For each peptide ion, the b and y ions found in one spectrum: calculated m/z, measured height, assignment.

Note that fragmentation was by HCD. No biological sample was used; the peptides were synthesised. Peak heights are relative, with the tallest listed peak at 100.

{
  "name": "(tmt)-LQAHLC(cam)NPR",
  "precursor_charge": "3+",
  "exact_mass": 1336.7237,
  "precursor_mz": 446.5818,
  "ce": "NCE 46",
  "msms": {"175.119": [28, "y1"], "272.172": [21, "y2"], "340.208": [5, "b4 2+"], "343.254": [66, "b1"], "386.215": [5, "y3"], "471.313": [100, "b2"], "542.350": [38, "b3"], "546.245": [25, "y4"], "659.329": [18, "y5"], "679.409": [4, "b4"], "796.388": [4, "y6"], "867.425": [3, "y7"]}
}

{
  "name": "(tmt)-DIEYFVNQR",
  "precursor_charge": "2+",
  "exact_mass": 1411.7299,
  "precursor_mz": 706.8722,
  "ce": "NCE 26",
  "msms": {"175.119": [60, "y1"], "303.178": [8, "y2"], "345.197": [98, "b1"], "417.220": [13, "y3"], "458.281": [45, "b2"], "587.324": [100, "b3"], "663.357": [34, "y5"], "750.387": [69, "b4"], "826.421": [98, "y6"], "897.456": [65, "b5"], "955.463": [40, "y7"], "996.524": [100, "b6"], "1068.547": [79, "y8"], "1110.567": [34, "b7"], "1238.625": [46, "b8"]}
}

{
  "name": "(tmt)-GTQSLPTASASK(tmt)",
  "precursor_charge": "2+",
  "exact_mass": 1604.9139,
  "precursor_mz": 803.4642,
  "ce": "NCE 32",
  "msms": {"287.192": [8, "b1"], "376.276": [17, "y1"], "388.239": [12, "b2"], "445.761": [1, "y7 2+"], "463.308": [18, "y2"], "516.298": [19, "b3"], "534.345": [11, "y3"], "603.330": [45, "b4"], "621.377": [17, "y4"], "692.414": [9, "y5"], "716.414": [74, "b5"], "793.462": [6, "y6"], "813.467": [2, "b6"], "890.514": [100, "y7"], "914.514": [6, "b7"], "985.552": [8, "b8"], "1003.599": [10, "y8"], "1072.584": [6, "b9"], "1090.631": [10, "y9"], "1143.621": [4, "b10"], "1218.689": [4, "y10"], "1230.653": [4, "b11"], "1319.737": [2, "y11"]}
}

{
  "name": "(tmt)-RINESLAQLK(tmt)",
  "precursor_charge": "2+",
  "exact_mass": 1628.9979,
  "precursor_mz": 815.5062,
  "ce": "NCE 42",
  "msms": {"376.276": [100, "y1"], "386.271": [39, "b1"], "471.782": [4, "b6 2+"], "489.360": [27, "y2"], "499.355": [7, "b2"], "507.301": [5, "b7 2+"], "613.398": [9, "b3"], "617.418": [16, "y3"], "688.456": [16, "y4"], "742.441": [24, "b4"], "829.473": [5, "b5"], "888.572": [9, "y6"], "942.557": [7, "b6"], "1013.594": [17, "b7"], "1141.653": [12, "b8"], "1244.741": [7, "y9"], "1254.737": [7, "b9"]}
}

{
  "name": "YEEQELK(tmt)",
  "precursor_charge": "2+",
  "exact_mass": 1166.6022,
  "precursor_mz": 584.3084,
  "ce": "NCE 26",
  "msms": {"293.113": [73, "b2"], "373.734": [11, "y4 2+"], "376.276": [100, "y1"], "422.156": [30, "b3"], "438.255": [23, "y5 2+"], "489.360": [98, "y2"], "550.214": [12, "b4"], "618.402": [95, "y3"], "679.257": [13, "b5"], "746.461": [44, "y4"], "875.504": [47, "y5"]}
}

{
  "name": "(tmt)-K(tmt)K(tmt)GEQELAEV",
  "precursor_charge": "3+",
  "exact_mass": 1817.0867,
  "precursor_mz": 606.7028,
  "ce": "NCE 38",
  "msms": {"118.086": [18, "y1"], "247.129": [4, "y2"], "294.218": [2, "b1 2+"], "472.847": [4, "b2 2+"], "565.879": [16, "b4 2+"], "587.428": [2, "b1"], "629.908": [18, "b5 2+"], "694.429": [100, "b6 2+"], "750.971": [41, "b7 2+"], "786.490": [26, "b8 2+"], "851.011": [8, "b9 2+"]}
}

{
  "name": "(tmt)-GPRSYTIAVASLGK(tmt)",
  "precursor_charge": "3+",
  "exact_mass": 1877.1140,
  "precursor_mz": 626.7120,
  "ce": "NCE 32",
  "msms": {"273.694": [2, "y3 2+"], "376.276": [4, "y1"], "433.297": [25, "y2"], "446.248": [1, "b6 2+"], "502.790": [5, "b7 2+"], "538.309": [21, "b8 2+"], "546.381": [9, "y3"], "587.843": [21, "b9 2+"], "623.361": [22, "b10 2+"], "626.379": [100, "y10 2+"], "627.378": [70, "b4"], "633.413": [17, "y4"], "666.877": [13, "b11 2+"], "704.450": [12, "y5"], "723.419": [2, "b12 2+"], "751.930": [2, "b13 2+"], "803.519": [3, "y6"], "874.556": [2, "y7"], "1075.610": [2, "b8"]}
}

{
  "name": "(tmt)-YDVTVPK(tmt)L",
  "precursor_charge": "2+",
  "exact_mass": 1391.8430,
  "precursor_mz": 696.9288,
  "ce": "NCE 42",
  "msms": {"393.234": [16, "b1"], "489.360": [8, "y2"], "508.260": [78, "b2"], "586.413": [100, "y3"], "607.329": [27, "b3"], "631.381": [2, "b7 2+"], "685.481": [9, "y4"], "708.377": [55, "b4"], "786.529": [6, "y5"], "807.445": [19, "b5"], "885.597": [4, "y6"], "1000.624": [2, "y7"]}
}

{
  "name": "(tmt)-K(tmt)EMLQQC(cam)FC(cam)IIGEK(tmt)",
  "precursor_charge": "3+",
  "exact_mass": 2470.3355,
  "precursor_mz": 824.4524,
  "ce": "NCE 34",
  "msms": {"294.218": [2, "b1 2+"], "358.739": [14, "b2 2+"], "376.276": [36, "y1"], "424.259": [17, "b3 2+"], "480.801": [15, "b4 2+"], "505.318": [13, "y2"], "544.831": [29, "b5 2+"], "562.340": [100, "y3"], "587.428": [7, "b1"], "608.860": [32, "b6 2+"], "675.424": [70, "y4"], "688.875": [35, "b7 2+"], "692.352": [1, "y9 2+"], "716.471": [6, "b2"], "762.409": [15, "b8 2+"], "788.508": [18, "y5"], "842.425": [27, "b9 2+"], "847.511": [6, "b3"], "898.967": [9, "b10 2+"], "948.539": [16, "y6"], "955.509": [3, "b11 2+"], "960.595": [7, "b4"], "1088.654": [7, "b5"], "1095.607": [7, "y7"], "1216.712": [4, "b6"], "1255.638": [4, "y8"], "1376.743": [1, "b7"], "1383.696": [1, "y9"]}
}

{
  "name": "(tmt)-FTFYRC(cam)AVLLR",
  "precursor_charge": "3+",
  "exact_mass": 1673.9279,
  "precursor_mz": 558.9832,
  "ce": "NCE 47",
  "msms": {"175.119": [100, "y1"], "288.203": [12, "y2"], "377.239": [31, "b1"], "401.287": [15, "y3"], "472.763": [16, "b5 2+"], "478.286": [49, "b2"], "500.355": [13, "y4"], "525.797": [2, "y8 2+"], "552.779": [17, "b6 2+"], "571.393": [18, "y5"], "588.297": [19, "b7 2+"], "599.332": [2, "y9 2+"], "625.355": [30, "b3"], "637.831": [12, "b8 2+"], "649.856": [2, "y10 2+"], "694.373": [3, "b9 2+"], "731.423": [23, "y6"], "788.418": [8, "b4"]}
}

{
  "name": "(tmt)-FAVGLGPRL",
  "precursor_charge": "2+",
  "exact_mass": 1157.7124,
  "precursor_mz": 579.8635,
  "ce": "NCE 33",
  "msms": {"132.102": [5, "y1"], "377.239": [68, "b1"], "385.256": [11, "y3"], "442.277": [14, "y4"], "448.276": [51, "b2"], "514.316": [100, "b8 2+"], "547.344": [53, "b3"], "555.361": [8, "y5"], "604.366": [62, "b4"], "612.383": [42, "y6"], "711.451": [25, "y7"], "717.450": [64, "b5"], "774.471": [61, "b6"], "782.488": [54, "y8"]}
}